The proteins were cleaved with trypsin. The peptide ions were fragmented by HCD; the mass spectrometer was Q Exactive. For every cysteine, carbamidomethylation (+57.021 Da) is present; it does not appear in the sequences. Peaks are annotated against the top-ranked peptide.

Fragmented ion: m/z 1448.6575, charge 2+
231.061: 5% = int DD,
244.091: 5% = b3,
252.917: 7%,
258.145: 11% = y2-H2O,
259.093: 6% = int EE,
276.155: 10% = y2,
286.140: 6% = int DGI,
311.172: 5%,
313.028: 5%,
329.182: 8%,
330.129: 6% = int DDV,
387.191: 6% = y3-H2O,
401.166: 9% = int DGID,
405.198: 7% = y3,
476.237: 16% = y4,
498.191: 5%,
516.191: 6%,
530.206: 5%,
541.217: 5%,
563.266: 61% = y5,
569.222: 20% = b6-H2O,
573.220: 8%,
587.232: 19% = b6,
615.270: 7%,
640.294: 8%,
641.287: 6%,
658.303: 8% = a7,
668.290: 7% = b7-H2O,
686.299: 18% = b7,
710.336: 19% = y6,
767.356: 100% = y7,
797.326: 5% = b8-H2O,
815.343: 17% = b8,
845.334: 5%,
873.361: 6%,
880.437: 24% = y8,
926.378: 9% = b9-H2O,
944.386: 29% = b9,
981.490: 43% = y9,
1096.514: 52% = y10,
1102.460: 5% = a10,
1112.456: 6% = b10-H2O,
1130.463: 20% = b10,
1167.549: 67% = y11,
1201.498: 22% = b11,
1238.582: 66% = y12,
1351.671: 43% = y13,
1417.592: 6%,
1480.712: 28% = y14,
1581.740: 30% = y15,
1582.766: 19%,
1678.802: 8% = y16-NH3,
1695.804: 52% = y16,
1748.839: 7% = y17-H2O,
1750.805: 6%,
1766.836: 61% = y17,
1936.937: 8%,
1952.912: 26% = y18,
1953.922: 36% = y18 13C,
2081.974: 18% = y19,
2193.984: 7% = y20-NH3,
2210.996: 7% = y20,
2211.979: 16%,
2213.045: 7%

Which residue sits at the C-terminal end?
Residue: lysine (K).

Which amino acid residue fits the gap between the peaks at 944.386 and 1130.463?
The difference is 186.077, which corresponds to tryptophan (W), residue mass 186.079.

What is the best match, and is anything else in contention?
{"ADGIDDVEEWANTELAADTLGFSAEEK": "high"}

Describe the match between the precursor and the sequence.
The calculated value is m/z 1448.6540, and the resulting error is +2.4 ppm.

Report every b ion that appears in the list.
b3, b6, b7, b8, b9, b10 and b11.